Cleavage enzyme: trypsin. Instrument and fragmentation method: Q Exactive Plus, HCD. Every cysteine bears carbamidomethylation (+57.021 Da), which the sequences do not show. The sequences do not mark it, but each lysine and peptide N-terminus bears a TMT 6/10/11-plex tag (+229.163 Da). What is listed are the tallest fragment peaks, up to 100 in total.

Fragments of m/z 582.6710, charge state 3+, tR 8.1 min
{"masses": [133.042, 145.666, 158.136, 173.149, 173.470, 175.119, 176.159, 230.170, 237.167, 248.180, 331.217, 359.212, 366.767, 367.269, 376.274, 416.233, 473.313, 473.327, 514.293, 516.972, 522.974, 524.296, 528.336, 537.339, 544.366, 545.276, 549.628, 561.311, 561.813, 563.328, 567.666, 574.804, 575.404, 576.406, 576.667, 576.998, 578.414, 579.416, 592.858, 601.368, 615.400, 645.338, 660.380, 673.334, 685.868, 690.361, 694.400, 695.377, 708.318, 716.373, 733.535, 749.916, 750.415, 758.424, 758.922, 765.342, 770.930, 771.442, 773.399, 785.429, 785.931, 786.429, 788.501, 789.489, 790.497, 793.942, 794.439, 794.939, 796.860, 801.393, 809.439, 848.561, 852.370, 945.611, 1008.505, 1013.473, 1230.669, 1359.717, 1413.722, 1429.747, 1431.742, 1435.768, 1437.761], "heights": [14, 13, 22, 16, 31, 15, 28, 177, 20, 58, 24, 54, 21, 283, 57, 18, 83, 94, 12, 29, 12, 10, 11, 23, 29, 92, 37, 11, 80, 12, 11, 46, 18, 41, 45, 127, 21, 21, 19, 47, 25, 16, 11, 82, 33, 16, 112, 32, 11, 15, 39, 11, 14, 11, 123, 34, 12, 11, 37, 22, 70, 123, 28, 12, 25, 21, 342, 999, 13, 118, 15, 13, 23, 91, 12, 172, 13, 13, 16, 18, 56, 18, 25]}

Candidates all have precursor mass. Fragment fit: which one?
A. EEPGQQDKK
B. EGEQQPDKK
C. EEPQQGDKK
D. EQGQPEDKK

The answer is EGEQQPDKK, option B.

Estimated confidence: confident, 99%
Assignments: whole tag = 230.170, a1 = 331.217, b1 = 359.212, y2^2 = 367.269, y1 = 376.274, b2 = 416.233, y4^2 = 473.313, y5-H2O^2 = 528.336, y5^2 = 537.339, b3 = 545.276, precursor-H2O^3 = 576.667, precursor-NH3^3 = 576.998, y6-NH3^2 = 592.858, y6^2 = 601.368, a4 = 645.338, b4 = 673.334, b8^2 = 685.868, y8^2 = 694.400, y2 = 733.535, a5 = 773.399, b5 = 801.393, y3 = 848.561, y4 = 945.611, b7 = 1013.473